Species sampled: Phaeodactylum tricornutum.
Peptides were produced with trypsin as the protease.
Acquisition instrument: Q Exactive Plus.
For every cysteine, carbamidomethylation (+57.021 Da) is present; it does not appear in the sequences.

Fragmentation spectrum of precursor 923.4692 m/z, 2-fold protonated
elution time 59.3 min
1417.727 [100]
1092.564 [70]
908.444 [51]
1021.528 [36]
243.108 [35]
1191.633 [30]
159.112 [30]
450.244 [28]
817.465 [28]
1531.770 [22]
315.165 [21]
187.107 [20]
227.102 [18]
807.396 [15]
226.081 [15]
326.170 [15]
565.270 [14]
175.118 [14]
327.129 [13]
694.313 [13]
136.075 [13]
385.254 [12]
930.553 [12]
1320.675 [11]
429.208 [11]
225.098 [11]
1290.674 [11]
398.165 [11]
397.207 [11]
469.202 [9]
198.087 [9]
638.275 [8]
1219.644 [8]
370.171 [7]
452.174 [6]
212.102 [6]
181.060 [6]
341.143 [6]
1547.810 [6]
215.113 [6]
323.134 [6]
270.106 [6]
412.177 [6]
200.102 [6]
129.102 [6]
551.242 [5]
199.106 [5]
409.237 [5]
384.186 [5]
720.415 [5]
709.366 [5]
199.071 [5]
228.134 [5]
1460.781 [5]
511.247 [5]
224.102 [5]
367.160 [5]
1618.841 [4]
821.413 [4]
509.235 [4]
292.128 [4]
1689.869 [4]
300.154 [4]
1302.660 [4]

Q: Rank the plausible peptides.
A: SVQNPEVAITLEDFQR, probability 99%

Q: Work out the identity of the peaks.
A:
175.118	y1
450.244	y3
565.270	y4
694.313	y5
807.396	y6
908.444	y7
1021.528	y8
1092.564	y9
1191.633	y10
1320.675	y11
1417.727	y12
709.366	y12++
1531.770	y13
187.107	b2
315.165	b3
429.208	b4
1302.660	y11-H2O
821.413	y14-H2O++
412.177	b4-NH3
509.235	b5-NH3
638.275	b6-NH3
159.112	a2
199.106	int PE-CO
212.102	int NP
215.113	int QN-CO
227.102	int PE
228.134	int VQ
243.108	int QN
300.154	int EVA
323.134	int NPE-H2O
326.170	int PEV
341.143	int NPE
397.207	int PEVA
469.202	int QNPE

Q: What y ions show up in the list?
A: y1, y3, y4, y5, y6, y7, y8, y9, y10, y11, y12 and y13.

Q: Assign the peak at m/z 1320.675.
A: At m/z 1320.675: y11, corresponding to the last 11 residues (EVAITLEDFQR), charge 1+.